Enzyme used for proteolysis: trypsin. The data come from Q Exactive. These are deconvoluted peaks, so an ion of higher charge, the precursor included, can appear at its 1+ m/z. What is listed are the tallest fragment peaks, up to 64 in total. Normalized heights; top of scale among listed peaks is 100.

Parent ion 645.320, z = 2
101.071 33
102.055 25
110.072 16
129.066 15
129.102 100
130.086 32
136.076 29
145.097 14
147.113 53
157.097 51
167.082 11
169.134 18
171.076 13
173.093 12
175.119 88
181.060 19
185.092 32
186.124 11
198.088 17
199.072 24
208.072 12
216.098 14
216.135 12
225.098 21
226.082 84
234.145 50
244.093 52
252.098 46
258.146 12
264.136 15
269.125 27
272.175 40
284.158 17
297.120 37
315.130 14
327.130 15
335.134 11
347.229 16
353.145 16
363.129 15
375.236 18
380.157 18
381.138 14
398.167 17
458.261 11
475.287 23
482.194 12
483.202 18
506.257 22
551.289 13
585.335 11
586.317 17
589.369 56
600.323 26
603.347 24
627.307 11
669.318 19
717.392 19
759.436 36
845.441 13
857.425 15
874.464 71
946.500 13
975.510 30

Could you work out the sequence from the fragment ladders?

Neutral precursor mass: 1288.625 Da, from m/z 645.320 at charge 2+.

y series (read from the C-terminus; start 19.018, water plus a proton):
y1 147.113: +128.095 = K
y2 234.145: +87.032 = S
y3 347.229: +113.084 = L/I
y4 475.287: +128.058 = Q
y5 603.347: +128.060 = Q
y ion 759.436: +156.089 = possibly R, or G + V (order not shown)
y ion 874.464: +115.028 = possibly D
y ion 975.510: +101.046 = T
Subtracting the last y ion from MH+: 314.12 = possibly Q + W (order not shown)

Reading from the N-terminal end, the b series starts at a proton (1.007):
b2 244.093: +243.086 = possibly D + Q, or E + N, or G + W (order not shown)
b3 315.130: +71.037 = A

Sequence with mass gaps: <243.086>AT<115.028><156.089>QQLSK. Mass does not tell L from I, so L stands for either.

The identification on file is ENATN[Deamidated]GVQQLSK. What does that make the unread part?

243.086 = EN (calculated 243.086)
115.028 = N[Deamidated] (calculated 115.027)
156.089 = GV (calculated 156.090)
Total: 1288.626 Da calculated, 1288.625 Da from the precursor.

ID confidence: firm
Labelled peaks: 147.113 is y1+ | 234.145 is y2+ | 347.229 is y3+ | 475.287 is y4+ | 603.347 is y5+ | 759.436 is y7+ | 874.464 is y8+ | 975.510 is y9+ | 244.093 is b2+ | 315.130 is b3+ | 129.102 is y1-H2O+ | 130.086 is y1-NH3+ | 216.135 is y2-H2O+ | 458.261 is y4-NH3+ | 585.335 is y5-H2O+ | 586.317 is y5-NH3+ | 226.082 is b2-H2O+ | 297.120 is b3-H2O+ | 398.167 is b4-H2O+ | 102.055 is a1+ | 216.098 is a2+ | 101.071 is Q immonium